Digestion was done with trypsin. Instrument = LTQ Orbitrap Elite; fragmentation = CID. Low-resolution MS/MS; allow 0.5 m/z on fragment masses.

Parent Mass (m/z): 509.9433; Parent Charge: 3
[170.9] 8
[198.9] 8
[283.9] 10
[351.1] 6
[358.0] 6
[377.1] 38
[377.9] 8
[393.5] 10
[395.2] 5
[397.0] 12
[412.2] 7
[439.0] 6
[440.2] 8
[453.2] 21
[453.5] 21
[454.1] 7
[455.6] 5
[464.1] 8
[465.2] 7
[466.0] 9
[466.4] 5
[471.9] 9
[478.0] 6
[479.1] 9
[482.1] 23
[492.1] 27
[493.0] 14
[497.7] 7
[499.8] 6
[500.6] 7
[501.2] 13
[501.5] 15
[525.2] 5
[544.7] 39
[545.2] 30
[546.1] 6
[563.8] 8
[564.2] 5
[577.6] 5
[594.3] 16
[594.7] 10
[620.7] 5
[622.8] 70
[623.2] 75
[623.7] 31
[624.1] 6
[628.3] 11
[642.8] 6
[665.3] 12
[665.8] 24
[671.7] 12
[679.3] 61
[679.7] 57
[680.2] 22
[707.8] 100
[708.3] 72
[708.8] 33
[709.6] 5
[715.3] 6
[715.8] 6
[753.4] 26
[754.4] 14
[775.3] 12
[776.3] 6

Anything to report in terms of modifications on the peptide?
The answer is no.

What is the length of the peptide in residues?
The peptide is 15 residues long.

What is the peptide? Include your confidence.
IGLGVMGFPMAGHLK
Certainty: 99%

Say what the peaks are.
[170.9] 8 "n/a"
[198.9] 8 "n/a"
[283.9] 10 "n/a"
[351.1] 6 "n/a"
[358.0] 6 "n/a"
[377.1] 38 "y7^2"
[377.9] 8 "n/a"
[393.5] 10 "n/a"
[395.2] 5 "n/a"
[397.0] 12 "y3 or y11^3"
[412.2] 7 "n/a"
[439.0] 6 "n/a"
[440.2] 8 "b5"
[453.2] 21 "n/a"
[453.5] 21 "y13^3"
[454.1] 7 "n/a"
[455.6] 5 "n/a"
[464.1] 8 "n/a"
[465.2] 7 "n/a"
[466.0] 9 "n/a"
[466.4] 5 "n/a"
[471.9] 9 "n/a"
[478.0] 6 "n/a"
[479.1] 9 "y9^2"
[482.1] 23 "n/a"
[492.1] 27 "n/a"
[493.0] 14 "n/a"
[497.7] 7 "n/a"
[499.8] 6 "n/a"
[500.6] 7 "n/a"
[501.2] 13 "n/a"
[501.5] 15 "n/a"
[525.2] 5 "y5"
[544.7] 39 "y10^2"
[545.2] 30 "n/a"
[546.1] 6 "n/a"
[563.8] 8 "n/a"
[564.2] 5 "n/a"
[577.6] 5 "n/a"
[594.3] 16 "y11^2"
[594.7] 10 "n/a"
[620.7] 5 "n/a"
[622.8] 70 "n/a"
[623.2] 75 "y12^2"
[623.7] 31 "n/a"
[624.1] 6 "n/a"
[628.3] 11 "b7"
[642.8] 6 "n/a"
[665.3] 12 "n/a"
[665.8] 24 "n/a"
[671.7] 12 "n/a"
[679.3] 61 "y13^2"
[679.7] 57 "n/a"
[680.2] 22 "n/a"
[707.8] 100 "y14^2"
[708.3] 72 "n/a"
[708.8] 33 "n/a"
[709.6] 5 "n/a"
[715.3] 6 "n/a"
[715.8] 6 "n/a"
[753.4] 26 "y7"
[754.4] 14 "y7 iso1"
[775.3] 12 "b8"
[776.3] 6 "b8 iso1"

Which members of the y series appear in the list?
y5, y7, y9, y10, y11, y12, y13 and y14.

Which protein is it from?
Oxidoreductase (A4A59_18250, A0A154IIA6, Rhizobium leguminosarum), residues 7 to 21; number of other genes with the same peptide: 19.

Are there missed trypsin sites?
The peptide contains none.

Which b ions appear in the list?
b5, b7 and b8.